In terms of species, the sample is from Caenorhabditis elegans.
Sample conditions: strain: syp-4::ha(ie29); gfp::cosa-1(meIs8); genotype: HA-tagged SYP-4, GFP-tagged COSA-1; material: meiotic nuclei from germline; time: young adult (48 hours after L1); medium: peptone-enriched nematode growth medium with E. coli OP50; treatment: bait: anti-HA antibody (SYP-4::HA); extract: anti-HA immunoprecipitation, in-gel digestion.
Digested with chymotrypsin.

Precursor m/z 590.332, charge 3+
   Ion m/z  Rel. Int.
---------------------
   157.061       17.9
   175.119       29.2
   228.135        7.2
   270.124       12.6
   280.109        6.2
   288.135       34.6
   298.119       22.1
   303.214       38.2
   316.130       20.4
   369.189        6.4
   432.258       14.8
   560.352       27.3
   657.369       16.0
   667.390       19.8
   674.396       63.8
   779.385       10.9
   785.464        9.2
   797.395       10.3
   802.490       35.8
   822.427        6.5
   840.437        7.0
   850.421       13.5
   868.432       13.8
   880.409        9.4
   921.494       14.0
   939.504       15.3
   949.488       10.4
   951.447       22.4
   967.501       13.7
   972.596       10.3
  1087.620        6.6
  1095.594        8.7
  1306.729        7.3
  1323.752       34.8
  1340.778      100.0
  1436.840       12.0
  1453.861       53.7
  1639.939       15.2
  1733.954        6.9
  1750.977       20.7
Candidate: EWIPRDAVKNKEKR (confident, 99%)
Modified residues: none
Intensity explained: 84%
Bond coverage: 12 of 13
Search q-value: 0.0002
Precursor neutral mass: 1767.974 Da
Stretches of unproven order: P4-R5
Peak identities:
y1: 175.119
y2: 303.214
y3: 432.258
y4: 560.352
y5: 674.396
y6: 802.490
y8: 972.596
y9: 1087.620
y11: 1340.778
y12: 1453.861
y13: 1639.939
b2: 316.130
b6: 797.395
b7: 868.432
b8: 967.501
b9: 1095.594
y5-NH3: 657.369
y6-NH3: 785.464
y11-NH3: 1323.752
y12-NH3: 1436.840
b2-H2O: 298.119
b6-H2O: 779.385
b7-H2O: 850.421
b8-H2O: 949.488
a2: 288.135
a7: 840.437
a8: 939.504
internal PRD: 369.189
internal PRDAVK: 667.390